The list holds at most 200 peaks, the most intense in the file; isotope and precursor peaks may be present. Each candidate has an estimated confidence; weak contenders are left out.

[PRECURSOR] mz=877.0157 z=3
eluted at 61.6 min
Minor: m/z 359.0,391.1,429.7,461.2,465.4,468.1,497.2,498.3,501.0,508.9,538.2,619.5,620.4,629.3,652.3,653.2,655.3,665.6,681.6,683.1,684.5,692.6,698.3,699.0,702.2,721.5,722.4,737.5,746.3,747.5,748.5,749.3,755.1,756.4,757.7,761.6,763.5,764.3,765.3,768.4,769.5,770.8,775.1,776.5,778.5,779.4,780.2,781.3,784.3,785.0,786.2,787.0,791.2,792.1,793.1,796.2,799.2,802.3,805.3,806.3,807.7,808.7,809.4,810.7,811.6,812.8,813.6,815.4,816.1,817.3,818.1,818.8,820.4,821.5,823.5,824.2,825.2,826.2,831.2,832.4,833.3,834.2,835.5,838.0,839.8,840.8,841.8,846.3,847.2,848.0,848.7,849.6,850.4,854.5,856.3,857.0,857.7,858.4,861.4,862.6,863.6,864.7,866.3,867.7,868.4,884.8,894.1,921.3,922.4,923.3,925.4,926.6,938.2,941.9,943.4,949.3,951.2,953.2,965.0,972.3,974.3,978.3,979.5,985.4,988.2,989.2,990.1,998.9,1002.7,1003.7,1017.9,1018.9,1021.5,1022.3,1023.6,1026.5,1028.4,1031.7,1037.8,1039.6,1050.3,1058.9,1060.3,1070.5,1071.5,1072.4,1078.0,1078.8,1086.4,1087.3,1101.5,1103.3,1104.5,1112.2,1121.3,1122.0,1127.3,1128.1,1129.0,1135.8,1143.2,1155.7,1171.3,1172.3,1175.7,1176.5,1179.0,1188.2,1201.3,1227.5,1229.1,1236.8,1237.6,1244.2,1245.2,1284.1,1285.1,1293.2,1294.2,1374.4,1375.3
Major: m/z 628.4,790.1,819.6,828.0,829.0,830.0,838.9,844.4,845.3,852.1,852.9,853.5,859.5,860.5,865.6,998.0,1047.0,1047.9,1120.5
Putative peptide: [Acetyl]-MDSDS[Phospho]GEQSEGEPGTAAGPHVFSSK
Estimated confidence: 50%
Close rivals: [Acetyl]-MDS[Phospho]DSGEQSEGEPGTAAGPHVFSSK - 30%; [Acetyl]-MDSDSGEQS[Phospho]EGEPGTAAGPHVFSSK - 10%
The doubt is over which residue is modified.
Protein: Tumor necrosis factor alpha-induced protein 8-like protein 3 (Tnfaip8l3, Q3TBL6)
Protein's organism: Mus musculus
Assignments (top candidate):
y8	858.4
y13^2+	628.4
y15^2+	721.5
y23^3+	781.3
y24^3+	819.6
b8	972.3
b10	1188.2
b12	1374.4
precursor-H3PO4^3+	844.4
b12 isotope	1375.3

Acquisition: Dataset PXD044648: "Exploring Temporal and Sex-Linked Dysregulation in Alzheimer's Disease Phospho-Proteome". The sample comes from Mus musculus. Conditions of this sample: material: hippocampus; time: 9 months of age; extract: TiO2-enriched phosphopeptides. The digesting enzyme was trypsin. These are CID spectra acquired on LTQ Orbitrap Elite. Fragment masses are of low resolution, good to about 0.5 m/z.